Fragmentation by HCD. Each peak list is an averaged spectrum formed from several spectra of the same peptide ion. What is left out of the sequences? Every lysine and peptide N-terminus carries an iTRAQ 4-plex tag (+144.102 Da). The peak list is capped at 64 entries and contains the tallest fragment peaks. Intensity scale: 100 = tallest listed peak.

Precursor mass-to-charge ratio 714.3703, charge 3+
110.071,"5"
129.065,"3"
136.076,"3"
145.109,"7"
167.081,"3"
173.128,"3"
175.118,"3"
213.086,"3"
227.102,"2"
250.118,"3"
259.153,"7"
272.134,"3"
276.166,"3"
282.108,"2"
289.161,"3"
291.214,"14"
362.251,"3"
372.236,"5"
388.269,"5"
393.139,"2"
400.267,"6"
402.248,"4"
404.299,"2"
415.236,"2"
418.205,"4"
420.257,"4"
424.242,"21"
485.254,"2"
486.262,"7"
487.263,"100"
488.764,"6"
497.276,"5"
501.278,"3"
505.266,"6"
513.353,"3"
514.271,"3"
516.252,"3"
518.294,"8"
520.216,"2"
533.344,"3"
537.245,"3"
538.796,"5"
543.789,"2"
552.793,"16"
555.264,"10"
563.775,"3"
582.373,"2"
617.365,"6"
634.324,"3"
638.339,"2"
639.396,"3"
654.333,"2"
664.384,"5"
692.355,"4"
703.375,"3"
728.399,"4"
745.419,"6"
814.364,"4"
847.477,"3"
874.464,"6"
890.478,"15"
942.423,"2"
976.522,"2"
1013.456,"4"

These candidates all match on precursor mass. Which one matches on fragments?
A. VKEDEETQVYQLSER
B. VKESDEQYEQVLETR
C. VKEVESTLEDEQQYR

Answer: B (VKESDEQYEQVLETR). How many b and y ions match? 1 for A, 12 for B and 1 for C.

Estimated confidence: high
Annotated peaks: {"imm. Y": 136.076, "whole tag": 145.109, "y1": 175.118, "y2": 276.166, "b5-18^2": 415.236, "b5^2": 424.242, "b6^2": 488.764, "y4": 518.294, "b7-18^2": 543.789, "b7^2": 552.793, "y5": 617.365, "b8^2": 634.324, "y6-17": 728.399, "y6": 745.419, "b5": 847.477, "y7": 874.464, "b6": 976.522}